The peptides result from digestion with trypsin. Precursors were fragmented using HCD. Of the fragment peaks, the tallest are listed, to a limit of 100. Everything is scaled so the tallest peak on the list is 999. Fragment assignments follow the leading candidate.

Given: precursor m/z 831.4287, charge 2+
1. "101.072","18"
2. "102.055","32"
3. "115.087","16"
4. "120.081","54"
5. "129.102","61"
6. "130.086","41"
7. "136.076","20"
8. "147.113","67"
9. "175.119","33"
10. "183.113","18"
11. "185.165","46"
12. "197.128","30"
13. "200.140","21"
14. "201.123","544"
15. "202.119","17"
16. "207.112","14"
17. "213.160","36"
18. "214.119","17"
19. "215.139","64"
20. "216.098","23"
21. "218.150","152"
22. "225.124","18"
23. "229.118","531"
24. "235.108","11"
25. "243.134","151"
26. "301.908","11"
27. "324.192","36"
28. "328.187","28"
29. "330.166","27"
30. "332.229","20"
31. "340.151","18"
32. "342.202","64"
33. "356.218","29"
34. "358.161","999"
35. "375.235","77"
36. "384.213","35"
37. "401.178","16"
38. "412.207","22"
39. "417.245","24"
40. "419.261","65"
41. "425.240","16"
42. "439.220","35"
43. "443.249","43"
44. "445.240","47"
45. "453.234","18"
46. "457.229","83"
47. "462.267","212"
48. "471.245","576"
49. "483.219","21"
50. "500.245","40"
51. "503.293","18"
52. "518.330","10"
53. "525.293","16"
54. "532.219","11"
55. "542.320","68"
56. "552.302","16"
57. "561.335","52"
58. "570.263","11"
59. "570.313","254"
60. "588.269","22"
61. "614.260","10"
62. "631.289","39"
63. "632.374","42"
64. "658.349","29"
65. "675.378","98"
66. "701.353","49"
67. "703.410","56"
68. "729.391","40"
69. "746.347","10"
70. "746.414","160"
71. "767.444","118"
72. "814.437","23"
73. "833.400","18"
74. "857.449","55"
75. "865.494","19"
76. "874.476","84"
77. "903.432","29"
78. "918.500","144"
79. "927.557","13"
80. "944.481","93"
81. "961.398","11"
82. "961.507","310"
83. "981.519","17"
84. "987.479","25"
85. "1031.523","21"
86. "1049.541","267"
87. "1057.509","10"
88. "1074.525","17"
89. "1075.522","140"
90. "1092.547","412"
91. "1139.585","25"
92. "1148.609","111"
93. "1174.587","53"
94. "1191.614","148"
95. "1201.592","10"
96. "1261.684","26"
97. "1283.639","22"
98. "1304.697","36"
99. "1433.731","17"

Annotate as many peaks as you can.
147.113 = y1, 218.150 = y2, 375.235 = y3, 462.267 = y4, 561.335 = y5, 675.378 = y6, 746.414 = y7, 874.476 = y8, 961.507 = y9, 1092.547 = y10, 1191.614 = y11, 1304.697 = y12, 1433.731 = y13, 229.118 = b2, 358.161 = b3, 471.245 = b4, 570.313 = b5, 701.353 = b6, 987.479 = b9, 129.102 = y1-H2O, 130.086 = y1-NH3, 200.140 = y2-H2O, 445.240 = y4-NH3, 658.349 = y6-NH3, 729.391 = y7-NH3, 857.449 = y8-NH3, 944.481 = y9-NH3, 1075.522 = y10-NH3, 1174.587 = y11-NH3, 340.151 = b3-H2O, 453.234 = b4-H2O, 552.302 = b5-H2O, 201.123 = a2, 330.166 = a3, 443.249 = a4, 542.320 = a5, 185.165 = internal LV-CO, 213.160 = internal LV, 214.119 = internal NV, 215.139 = internal IE-CO, 216.098 = internal SQ, 225.124 = internal IE-H2O, 243.134 = internal IE, 324.192 = internal ELV-H2O, 342.202 = internal ELV, 356.218 = internal IEL, 401.178 = internal SQAN, 101.072 = immonium Q, 102.055 = immonium E

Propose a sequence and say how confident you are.
DIELVMSQANVSR(+0.98)AK (prob. 99%)

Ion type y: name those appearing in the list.
y1, y2, y3, y4, y5, y6, y7, y8, y9, y10, y11, y12 and y13.